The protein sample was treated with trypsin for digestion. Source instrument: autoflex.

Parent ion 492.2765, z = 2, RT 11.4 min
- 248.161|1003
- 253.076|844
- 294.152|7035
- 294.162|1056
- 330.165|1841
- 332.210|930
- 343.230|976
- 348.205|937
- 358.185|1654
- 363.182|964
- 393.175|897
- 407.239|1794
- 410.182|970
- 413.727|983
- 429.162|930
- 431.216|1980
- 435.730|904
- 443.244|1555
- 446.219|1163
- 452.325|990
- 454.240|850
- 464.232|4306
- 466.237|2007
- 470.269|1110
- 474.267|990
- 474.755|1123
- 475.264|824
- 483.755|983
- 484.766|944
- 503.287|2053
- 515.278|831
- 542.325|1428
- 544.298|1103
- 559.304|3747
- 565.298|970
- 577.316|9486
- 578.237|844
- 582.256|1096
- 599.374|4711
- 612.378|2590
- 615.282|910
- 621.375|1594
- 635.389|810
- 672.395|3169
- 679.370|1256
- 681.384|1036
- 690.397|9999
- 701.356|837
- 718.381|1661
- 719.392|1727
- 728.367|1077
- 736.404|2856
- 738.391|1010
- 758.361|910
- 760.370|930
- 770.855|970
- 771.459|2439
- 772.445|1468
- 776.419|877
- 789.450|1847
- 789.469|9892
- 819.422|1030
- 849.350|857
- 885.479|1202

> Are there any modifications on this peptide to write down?
No reportable modification.

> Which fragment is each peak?
248.161 y2, 363.182 y3, 464.232 y4, 577.316 y5, 690.397 y6, 789.469 y7, 294.152 b3, 407.239 b4, 621.375 b6, 736.404 b7, 446.219 y4-H2O, 559.304 y5-H2O, 672.395 y6-H2O, 771.459 y7-H2O, 772.445 y7-NH3, 718.381 b7-H2O, 819.422 b8-H2O, 330.165 int LTD

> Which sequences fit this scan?
GHVILTDTK - 99%

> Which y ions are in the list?
y2, y3, y4, y5, y6 and y7.

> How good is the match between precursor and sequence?
Expected m/z 492.2796; deviation -6.4 ppm.